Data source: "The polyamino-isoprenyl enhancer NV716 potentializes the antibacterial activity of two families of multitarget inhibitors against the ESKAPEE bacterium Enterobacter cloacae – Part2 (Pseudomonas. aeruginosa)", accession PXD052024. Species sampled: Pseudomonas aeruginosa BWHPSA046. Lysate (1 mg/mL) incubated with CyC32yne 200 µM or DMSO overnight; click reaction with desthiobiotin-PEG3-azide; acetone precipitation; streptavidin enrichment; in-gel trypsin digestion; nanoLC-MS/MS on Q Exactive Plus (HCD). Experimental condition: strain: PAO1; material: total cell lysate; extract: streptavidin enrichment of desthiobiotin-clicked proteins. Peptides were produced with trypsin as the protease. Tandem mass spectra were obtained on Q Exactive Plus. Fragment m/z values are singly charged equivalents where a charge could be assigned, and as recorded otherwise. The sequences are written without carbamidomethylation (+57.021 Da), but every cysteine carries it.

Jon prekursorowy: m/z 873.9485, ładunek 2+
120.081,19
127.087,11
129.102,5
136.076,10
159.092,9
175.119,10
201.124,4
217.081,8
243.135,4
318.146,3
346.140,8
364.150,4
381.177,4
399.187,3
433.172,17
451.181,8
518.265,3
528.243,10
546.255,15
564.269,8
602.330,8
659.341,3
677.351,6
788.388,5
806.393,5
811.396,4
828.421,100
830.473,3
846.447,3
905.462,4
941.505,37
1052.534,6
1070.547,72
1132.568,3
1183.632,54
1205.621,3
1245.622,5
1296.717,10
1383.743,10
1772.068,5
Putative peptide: DTFSLIELPEANLER (confident)
Chemical formula: C77H123N19O27
Calculated mass: 1745.8836 Da
Matched intensity: 83%
Bond coverage: 9 of 14
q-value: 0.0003
Measured neutral mass: 1745.882 Da
Order taken from the database: D1-T2, P9-E10, A11-E14
Matched peaks: 120.081 (F immonium), 175.119 (y(1)), 201.124 (int(SL)), 217.081 (b(2)), 243.135 (int(IE)), 346.140 (b(3)-18), 364.150 (b(3)), 433.172 (b(4)-18), 451.181 (b(4)), 546.255 (b(5)-18), 564.269 (b(5)), 602.330 (y(5)), 659.341 (b(6)-18), 677.351 (b(6)), 788.388 (b(7)-18), 806.393 (b(7)), 811.396 (y(7)-17), 828.421 (y(7)), 941.505 (y(8)), 1052.534 (y(9)-18), 1070.547 (y(9)), 1183.632 (y(10)), 1296.717 (y(11)), 1383.743 (y(12))